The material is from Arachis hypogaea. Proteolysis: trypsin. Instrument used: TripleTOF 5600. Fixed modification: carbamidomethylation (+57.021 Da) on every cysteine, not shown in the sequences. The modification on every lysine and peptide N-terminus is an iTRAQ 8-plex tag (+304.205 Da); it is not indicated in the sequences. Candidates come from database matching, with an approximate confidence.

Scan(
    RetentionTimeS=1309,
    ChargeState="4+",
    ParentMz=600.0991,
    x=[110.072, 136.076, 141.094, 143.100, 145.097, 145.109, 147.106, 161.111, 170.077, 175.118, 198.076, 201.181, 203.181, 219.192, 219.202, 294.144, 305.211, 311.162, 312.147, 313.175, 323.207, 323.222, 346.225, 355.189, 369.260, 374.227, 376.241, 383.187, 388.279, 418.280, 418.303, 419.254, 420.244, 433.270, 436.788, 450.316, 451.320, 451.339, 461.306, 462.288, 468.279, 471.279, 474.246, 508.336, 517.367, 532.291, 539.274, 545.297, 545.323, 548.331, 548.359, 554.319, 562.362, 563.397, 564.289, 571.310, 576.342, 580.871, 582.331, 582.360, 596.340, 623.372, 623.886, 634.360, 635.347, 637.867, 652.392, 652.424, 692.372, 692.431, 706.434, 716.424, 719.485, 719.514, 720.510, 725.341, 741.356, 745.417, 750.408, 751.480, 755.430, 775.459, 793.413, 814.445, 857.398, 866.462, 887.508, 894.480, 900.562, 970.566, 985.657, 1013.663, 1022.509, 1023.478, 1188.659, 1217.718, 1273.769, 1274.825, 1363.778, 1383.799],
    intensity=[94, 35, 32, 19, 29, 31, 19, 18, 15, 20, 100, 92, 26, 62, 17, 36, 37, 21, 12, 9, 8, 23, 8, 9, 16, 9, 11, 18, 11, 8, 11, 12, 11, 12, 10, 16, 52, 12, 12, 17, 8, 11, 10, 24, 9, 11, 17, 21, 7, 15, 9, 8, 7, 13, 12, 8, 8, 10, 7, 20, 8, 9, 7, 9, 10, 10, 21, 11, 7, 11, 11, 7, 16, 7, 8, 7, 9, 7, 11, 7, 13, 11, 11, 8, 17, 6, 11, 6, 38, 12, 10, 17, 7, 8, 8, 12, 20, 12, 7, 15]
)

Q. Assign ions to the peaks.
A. 451.320 is y1 +K; 582.360 is y2 +M; 745.417 is y3 +Y; 887.508 is y5 +AA; 369.260 is b1^2 +K; 900.562 is b2 +Y; 1013.663 is b3 +I; 580.871 is b4^2 +F; 471.279 is b7^3 +GGH; 985.657 is a3; 110.072 is imm(H); 136.076 is imm(Y); 305.211 is intact tag

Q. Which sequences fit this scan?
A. KYIFGGHVAAYMK (99%)

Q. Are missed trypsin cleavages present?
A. Cleavage did not occur after K1; the total is 1.